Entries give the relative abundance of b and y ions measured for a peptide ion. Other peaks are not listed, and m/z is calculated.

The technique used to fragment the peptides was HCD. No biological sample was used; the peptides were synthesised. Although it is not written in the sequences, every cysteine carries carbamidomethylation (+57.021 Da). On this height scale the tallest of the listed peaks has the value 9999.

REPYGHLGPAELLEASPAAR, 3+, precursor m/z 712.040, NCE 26
175.119   602 = y1
286.151   241 = b2
370.677   3457 = b6^2
414.246   1767 = y4
427.219   2064 = b7^2
455.730   3308 = b8^2
501.278   2512 = y5
504.257   297 = b9^2
539.775   2325 = b10^2
546.267   145 = b4
572.315   4585 = y6
603.289   607 = b5
604.296   7392 = b11^2
612.833   1582 = y12^2
641.344   1003 = y13^2
660.838   9999 = b12^2
697.886   1055 = y14^2
701.358   7738 = y7
717.380   6015 = b13^2
740.347   2544 = b6
781.902   5107 = b14^2
814.442   5434 = y8
817.420   2671 = b15^2
853.432   1772 = b7
860.936   1079 = b16^2
910.453   1777 = b8
924.984   260 = y18^2
927.526   2232 = y9
1056.568   1304 = y10
1127.605   293 = y11
1207.585   203 = b11
1224.658   1234 = y12
1281.680   1774 = y13
1394.764   260 = y14

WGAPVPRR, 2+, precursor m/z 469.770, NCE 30
175.119   6728 = y1
244.108   8637 = b2
264.174   100 = y4^2
312.701   9999 = y5^2
315.145   4502 = b3
348.219   5014 = y6^2
376.730   2903 = y7^2
412.198   437 = b4
428.273   3935 = y3
511.266   655 = b5
527.341   607 = y4
624.394   6943 = y5
695.431   1011 = y6
752.453   3640 = y7
764.420   1667 = b7

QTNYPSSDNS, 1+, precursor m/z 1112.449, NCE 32
220.093   310 = y2
230.114   1398 = b2
344.156   1197 = b3
507.220   847 = b4
606.237   9999 = y6
769.300   1822 = y7

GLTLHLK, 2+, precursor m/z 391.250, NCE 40
147.113   5766 = y1
171.113   4880 = b2
255.674   157 = y4^2
260.197   6425 = y2
272.160   945 = b3
306.197   345 = y5^2
397.256   9999 = y3
510.340   2641 = y4
611.388   4113 = y5

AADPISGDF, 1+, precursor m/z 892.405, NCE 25
143.081   46 = b2
166.086   59 = y1
258.108   631 = b3
281.113   181 = y2
355.161   3156 = b4
425.167   1036 = y4
468.245   4345 = b5
538.251   215 = y5
555.277   3557 = b6
612.299   2002 = b7
635.304   9999 = y6
727.326   3169 = b8
750.330   2315 = y7
821.368   49 = y8

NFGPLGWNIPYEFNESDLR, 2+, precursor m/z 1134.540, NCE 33
175.119   458 = y1
262.119   682 = b2
288.203   1586 = y2
319.140   301 = b3
403.230   82 = y3
416.193   98 = b4
490.262   402 = y4
586.298   148 = b6
619.305   147 = y5
635.291   119 = y10^2
733.348   574 = y6
772.378   402 = b7
870.405   112 = y14^2
880.416   959 = y7
886.421   518 = b8
999.505   629 = b9
1003.984   91 = y17^2
1009.458   406 = y8
1172.522   296 = y9
1269.575   9999 = y10
1382.659   875 = y11
1496.702   1271 = y12
1682.781   277 = y13
1739.802   135 = y14

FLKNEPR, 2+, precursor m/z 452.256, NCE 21
175.119   532 = y1
261.160   2697 = b2
272.172   4377 = y2
322.180   9999 = y5^2
378.722   3803 = y6^2
389.255   453 = b3
401.214   984 = y3
503.298   575 = b4
515.257   6611 = y4
632.340   1990 = b5
643.352   9174 = y5

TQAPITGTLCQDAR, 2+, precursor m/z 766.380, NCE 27
175.119   286 = y1
230.114   6606 = b2
246.156   873 = y2
301.151   5136 = b3
361.183   196 = y3
489.242   572 = y4
612.335   307 = b6
616.309   8246 = y11^2
649.272   1437 = y5
651.827   4719 = y12^2
762.356   922 = y6
863.404   1023 = y7
920.425   3781 = y8
1021.473   5092 = y9
1134.557   847 = y10
1231.610   9999 = y11
1302.647   3708 = y12

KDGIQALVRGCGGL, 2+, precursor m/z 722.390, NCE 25
132.102   637 = y1
244.129   5659 = b2
246.145   593 = y3
301.151   784 = b3
414.235   4960 = b4
463.197   1451 = y5
542.293   2519 = b5
599.822   2834 = b11^2
613.330   2519 = b6
619.298   4853 = y6
628.332   1077 = b12^2
656.843   5644 = b13^2
658.343   588 = y13^2
718.366   5312 = y7
726.414   2418 = b7
825.483   2746 = b8
831.451   5463 = y8
902.488   7543 = y9
981.584   1254 = b9
1030.546   9999 = y10
1143.630   1006 = y11
1200.652   4799 = y12
1315.679   5024 = y13

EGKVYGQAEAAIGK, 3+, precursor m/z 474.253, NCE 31
147.113   2035 = y1
159.113   206 = y3^2
204.134   7548 = y2
315.166   333 = b3
317.218   4978 = y3
330.190   287 = y7^2
388.255   4836 = y4
459.293   9999 = y5
577.298   352 = b5
588.335   8359 = y6
634.320   910 = b6
659.372   7499 = y7
762.378   1200 = b7
833.415   893 = b8
844.452   287 = y9

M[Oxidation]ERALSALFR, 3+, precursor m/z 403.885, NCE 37
161.597   43 = y2^2
175.119   9330 = y1
217.097   701 = b3^2
218.139   347 = y3^2
252.615   521 = b4^2
253.658   62 = y4^2
277.085   220 = b2
309.157   153 = b5^2
322.187   9999 = y2
352.673   65 = b6^2
433.186   3466 = b3
435.271   9438 = y3
467.285   807 = y8^2
504.223   3381 = b4
506.309   6625 = y4
531.806   667 = y9^2
593.341   8373 = y5
617.308   1046 = b5
704.340   578 = b6
706.425   684 = y6
775.377   248 = b7
777.462   828 = y7

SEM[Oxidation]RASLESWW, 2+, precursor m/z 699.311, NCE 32
205.097   8495 = y1
217.082   611 = b2
391.176   2080 = y2
460.711   565 = b8^2
504.227   483 = b9^2
520.218   396 = b4
591.255   595 = b5
678.288   1025 = b6
791.372   2401 = b7
920.414   6533 = b8
1007.446   9999 = b9
1181.541   399 = y9
1193.526   5356 = b10